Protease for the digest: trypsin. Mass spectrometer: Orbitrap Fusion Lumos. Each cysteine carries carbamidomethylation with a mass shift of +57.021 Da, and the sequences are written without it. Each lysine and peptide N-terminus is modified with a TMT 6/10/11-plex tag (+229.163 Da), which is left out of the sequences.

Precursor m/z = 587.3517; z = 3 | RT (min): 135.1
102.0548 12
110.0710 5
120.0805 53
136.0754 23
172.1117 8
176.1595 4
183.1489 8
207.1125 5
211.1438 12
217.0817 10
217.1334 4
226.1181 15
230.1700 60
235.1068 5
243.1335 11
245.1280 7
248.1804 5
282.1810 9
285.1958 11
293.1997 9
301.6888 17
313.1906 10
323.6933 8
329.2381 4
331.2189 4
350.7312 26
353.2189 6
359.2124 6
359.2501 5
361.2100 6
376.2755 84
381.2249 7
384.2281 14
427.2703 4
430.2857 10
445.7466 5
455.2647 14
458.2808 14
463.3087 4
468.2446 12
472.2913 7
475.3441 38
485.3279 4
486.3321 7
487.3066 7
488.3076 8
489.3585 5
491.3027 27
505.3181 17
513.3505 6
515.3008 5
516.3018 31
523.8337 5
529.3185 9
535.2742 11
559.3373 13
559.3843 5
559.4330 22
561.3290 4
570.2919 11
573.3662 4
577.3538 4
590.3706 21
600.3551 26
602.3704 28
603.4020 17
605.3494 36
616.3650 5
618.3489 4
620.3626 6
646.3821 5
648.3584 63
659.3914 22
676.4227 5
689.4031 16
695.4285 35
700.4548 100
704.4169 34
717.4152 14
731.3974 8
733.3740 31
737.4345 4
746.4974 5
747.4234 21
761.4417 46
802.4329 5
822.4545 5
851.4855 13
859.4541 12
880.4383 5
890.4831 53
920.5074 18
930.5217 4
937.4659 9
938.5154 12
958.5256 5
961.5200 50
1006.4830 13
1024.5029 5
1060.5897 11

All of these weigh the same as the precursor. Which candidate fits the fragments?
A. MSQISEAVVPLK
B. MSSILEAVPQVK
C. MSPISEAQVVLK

B: MSSILEAVPQVK. Matched ions (b and y): 3 for A, 12 for B and 3 for C.

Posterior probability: 99%
Fragment assignments:
* 700.4548 = y4
* 376.2755 = y1
* 648.3584 = b4
* 230.1700 = cleaved tag
* 890.4831 = b6
* 961.5200 = b7
* 761.4417 = b5
* 475.3441 = y2
* 491.3027 = y7-H2O 2+
* 350.7312 = y4 2+
* 603.4020 = y3
* 102.0548 = Imm-E
* 535.2742 = b3
* 1060.5897 = b8
* 620.3626 = a4
* 361.2100 = b1
* 359.2501 = y1-NH3
* 427.2703 = y6-NH3 2+
Probably mixed in: VEFVFSYGPEK/3 at m/z 587.33, with b2 458.2808, y2 505.3181, y3 602.3704, b3 605.3494, y4 659.3914, b4 704.4169, y5 822.4545, b5 851.4855, b6 938.5154